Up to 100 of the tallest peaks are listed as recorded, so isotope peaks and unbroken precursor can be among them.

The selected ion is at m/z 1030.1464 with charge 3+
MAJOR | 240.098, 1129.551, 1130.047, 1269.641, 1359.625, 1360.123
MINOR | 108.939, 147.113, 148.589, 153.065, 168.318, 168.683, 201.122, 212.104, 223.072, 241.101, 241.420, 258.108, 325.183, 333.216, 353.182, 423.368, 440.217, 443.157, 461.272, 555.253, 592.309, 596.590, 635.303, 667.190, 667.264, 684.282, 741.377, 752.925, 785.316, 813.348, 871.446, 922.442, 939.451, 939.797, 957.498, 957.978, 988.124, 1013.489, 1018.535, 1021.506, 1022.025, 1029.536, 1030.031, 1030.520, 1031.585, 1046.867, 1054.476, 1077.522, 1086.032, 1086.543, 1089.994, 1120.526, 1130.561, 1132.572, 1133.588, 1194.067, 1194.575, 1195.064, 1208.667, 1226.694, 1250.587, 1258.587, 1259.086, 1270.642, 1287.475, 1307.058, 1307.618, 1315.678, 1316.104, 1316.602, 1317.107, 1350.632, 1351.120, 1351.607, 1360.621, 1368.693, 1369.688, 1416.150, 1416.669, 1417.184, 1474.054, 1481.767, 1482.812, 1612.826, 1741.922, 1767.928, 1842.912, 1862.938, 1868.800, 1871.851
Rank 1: [Acetyl]-TNISDEESEQATEMLVHNAQNLMQSVK
Assignment confidence: confident, 99%
Modifications: acetylation on the N-terminus | Molecular formula: C126H206N36O50S2 | Explained intensity: 68% | Backbone bonds with an ion: 21 of 26 | Observed mass: 3087.417 Da
Identified fragments:
mz,ion
147.113,y1 +K
333.216,y3 +SV
461.272,y4 +Q
592.309,y5 +M
1018.535,y9
1132.572,y10 +N
1269.641,y11 +H
1368.693,y12 +V
1481.767,y13 +L
1612.826,y14 +M
871.446,y15 2+ +E
1842.912,y16 +T
957.498,y17 2+ +A
1021.506,y18 2+ +Q
1086.032,y19 2+ +E
1129.551,y20 2+ +S
1194.067,y21 2+ +E
1258.587,y22 2+ +E
1316.104,y23 2+ +D
1359.625,y24 2+ +S
1416.150,y25 2+ +I
258.108,b2 +[Acetyl]-TN
1077.522,y19-NH3 2+
1120.526,y20-H2O 2+
1350.632,y24-H2O 2+
1351.120,y24-NH3 2+
240.098,b2-H2O
353.182,b3-H2O
440.217,b4-H2O
684.282,b6-H2O
201.122,internal IS
241.101,b2-H2O M+1
1086.543,y19 2+ M+1
1130.047,y20 2+ M+1
1194.575,y21 2+ M+1
1259.086,y22 2+ M+1
1270.642,y11 M+1
1316.602,y23 2+ M+1
1317.107,y23 2+ M+2
1360.123,y24 2+ M+1
1360.621,y24 2+ M+2
1369.688,y12 M+1

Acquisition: Species sampled: Homo sapiens. Proteins were proteolysed with trypsin. Ions fragmented via HCD.